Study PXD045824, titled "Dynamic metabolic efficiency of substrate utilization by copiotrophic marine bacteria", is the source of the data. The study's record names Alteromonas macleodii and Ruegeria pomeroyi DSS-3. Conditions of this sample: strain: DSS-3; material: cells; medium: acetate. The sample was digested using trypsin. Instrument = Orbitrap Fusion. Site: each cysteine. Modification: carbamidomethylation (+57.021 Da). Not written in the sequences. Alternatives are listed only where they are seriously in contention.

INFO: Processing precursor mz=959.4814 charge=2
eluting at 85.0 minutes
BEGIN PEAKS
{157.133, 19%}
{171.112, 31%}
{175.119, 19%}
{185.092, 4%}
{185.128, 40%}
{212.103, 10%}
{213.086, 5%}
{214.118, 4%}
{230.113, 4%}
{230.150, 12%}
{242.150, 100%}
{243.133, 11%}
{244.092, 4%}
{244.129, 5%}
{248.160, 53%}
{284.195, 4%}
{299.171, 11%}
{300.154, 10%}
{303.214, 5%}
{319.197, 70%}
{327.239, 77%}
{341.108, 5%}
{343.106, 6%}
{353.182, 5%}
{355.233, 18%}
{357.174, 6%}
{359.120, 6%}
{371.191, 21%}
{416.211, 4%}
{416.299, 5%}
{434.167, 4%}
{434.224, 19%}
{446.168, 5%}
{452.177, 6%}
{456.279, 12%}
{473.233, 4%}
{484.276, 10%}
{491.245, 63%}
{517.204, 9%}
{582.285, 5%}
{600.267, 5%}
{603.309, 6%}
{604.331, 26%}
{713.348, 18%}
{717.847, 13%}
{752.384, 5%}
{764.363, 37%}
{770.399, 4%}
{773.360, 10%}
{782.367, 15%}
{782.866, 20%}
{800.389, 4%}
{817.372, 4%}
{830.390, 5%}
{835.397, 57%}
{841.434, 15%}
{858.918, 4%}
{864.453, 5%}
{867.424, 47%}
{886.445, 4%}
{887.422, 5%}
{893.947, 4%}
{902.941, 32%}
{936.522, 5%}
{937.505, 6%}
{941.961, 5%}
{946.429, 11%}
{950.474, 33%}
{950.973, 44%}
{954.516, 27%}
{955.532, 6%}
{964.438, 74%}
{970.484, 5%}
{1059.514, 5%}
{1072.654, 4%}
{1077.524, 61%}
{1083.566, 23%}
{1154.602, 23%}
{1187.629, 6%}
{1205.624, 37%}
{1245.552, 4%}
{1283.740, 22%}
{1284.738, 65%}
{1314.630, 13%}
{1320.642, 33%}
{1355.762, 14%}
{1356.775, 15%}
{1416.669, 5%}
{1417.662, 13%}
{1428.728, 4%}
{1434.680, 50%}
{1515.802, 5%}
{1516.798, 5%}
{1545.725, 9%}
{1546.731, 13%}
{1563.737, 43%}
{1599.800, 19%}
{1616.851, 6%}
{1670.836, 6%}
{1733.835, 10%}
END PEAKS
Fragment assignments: 248.16 y2 +TK, 319.20 y3 +A, 434.22 y4 +D, 491.25 y5 +G, 604.33 y6 +L, 764.36 y7 +C, 835.40 y8 +A, 964.44 y9 +E, 1077.52 y10 +L, 1205.62 y11 +K, 603.31 y11(2+), 1320.64 y12 +D, 1434.68 y13 +N, 717.85 y13(2+), 1563.74 y14 +E, 782.37 y14(2+), 1733.84 y16 +GI, 867.42 y16(2+), 902.94 y17(2+) +A, 185.13 b2 +LA, 242.15 b3 +G, 355.23 b4 +I, 484.28 b5 +E, 713.35 b7 +ND, 841.43 b8 +K, 954.52 b9 +L, 1083.57 b10 +E, 1154.60 b11 +A, 1314.63 b12 +C, 800.39 b15(2+) +LGD, 230.15 y2-18, 416.21 y4-18, 473.23 y5-18, 946.43 y9-18, 1059.51 y10-18, 1416.67 y13-18, 1417.66 y13-17, 1545.73 y14-18, 773.36 y14-18(2+), 830.39 y15-17(2+), 858.92 y16-17(2+), 936.52 b9-18, 937.51 b9-17, 157.13 a2, 327.24 a4, 456.28 a5, 950.47 precursor-18(2+), 950.97 precursor-17(2+), 171.11 GI internal, 243.13 IE internal, 244.09 EN internal, 244.13 DK internal, 300.15 GIE internal, 341.11 END-18 internal, 357.17 IEN internal, 359.12 END internal, 371.19 AGIE internal, 446.17 CLGD internal, 782.87 y14(2+) isotope, 1546.73 y14-18 isotope
Proposed peptide: LAGIENDKLEACLGDATK (confidence 99%)
PTMs: only the fixed ones; Calculated monoisotopic mass: 1916.9513 Da; Precursor mass error: -1.6 ppm; Explained intensity: 81%; Cleavages seen: 16 of 17